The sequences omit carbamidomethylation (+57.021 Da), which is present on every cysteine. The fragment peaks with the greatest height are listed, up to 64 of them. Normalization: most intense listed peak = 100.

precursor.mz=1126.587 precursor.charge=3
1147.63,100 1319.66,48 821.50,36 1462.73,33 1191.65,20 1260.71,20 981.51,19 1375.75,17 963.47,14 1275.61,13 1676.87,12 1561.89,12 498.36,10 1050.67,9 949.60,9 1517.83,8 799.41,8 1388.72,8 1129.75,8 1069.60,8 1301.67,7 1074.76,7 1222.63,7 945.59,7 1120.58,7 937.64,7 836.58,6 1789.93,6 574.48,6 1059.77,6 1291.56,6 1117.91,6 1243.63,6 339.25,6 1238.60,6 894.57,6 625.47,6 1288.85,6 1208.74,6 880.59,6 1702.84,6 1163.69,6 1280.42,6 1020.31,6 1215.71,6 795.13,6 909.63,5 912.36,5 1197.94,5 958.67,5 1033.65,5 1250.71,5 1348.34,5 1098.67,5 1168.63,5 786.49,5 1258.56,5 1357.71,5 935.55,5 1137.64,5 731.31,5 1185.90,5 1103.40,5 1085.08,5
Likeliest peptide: LHPSALCTTPIQPTALDVSDLPTQPVYSSIR, almost certain, 99%
Backbone bonds with an ion: 14 of 30 | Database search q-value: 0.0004 | Protein: Rab-3A-interacting protein (RAB3IP, A0A6J0T429) | Species: Pogona vitticeps | Measured neutral mass: 3376.739 Da | Stretches of unproven order: L1-T8, T9-I11, P13-T14, P22-T23, P25-V26, Y27-R31
Fragment assignments: y10(2+) = 574.48; y5 = 625.47; b15(2+) = 795.13; y7 = 821.50; b8 = 880.59; y8 = 949.60; b18(2+) = 958.67; b9-H2O = 963.47; b9 or y18(2+) = 981.51; y9-NH3 = 1033.65; y9 or b20-H2O(2+) = 1050.67; b20(2+) = 1059.77; y20-H2O(2+) = 1085.08; y10 = 1147.63; a11 = 1163.69; b11 = 1191.65; y11-NH3 = 1243.63; y11 = 1260.71; b12-H2O = 1301.67; b12 = 1319.66; y12-H2O = 1357.71; y12 = 1375.75; a13 = 1388.72; y13 = 1462.73; b14 = 1517.83; y14 = 1561.89; y15 = 1676.87; y16 = 1789.93

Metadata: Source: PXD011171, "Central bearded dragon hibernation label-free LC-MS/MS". Organism of origin: Pogona vitticeps. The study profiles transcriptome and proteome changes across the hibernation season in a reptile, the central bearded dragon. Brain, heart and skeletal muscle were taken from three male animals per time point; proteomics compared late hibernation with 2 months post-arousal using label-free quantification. Protease used: trypsin. Spectra were acquired on Orbitrap Fusion Lumos. Fragment masses are of low resolution, good to about 0.5 m/z.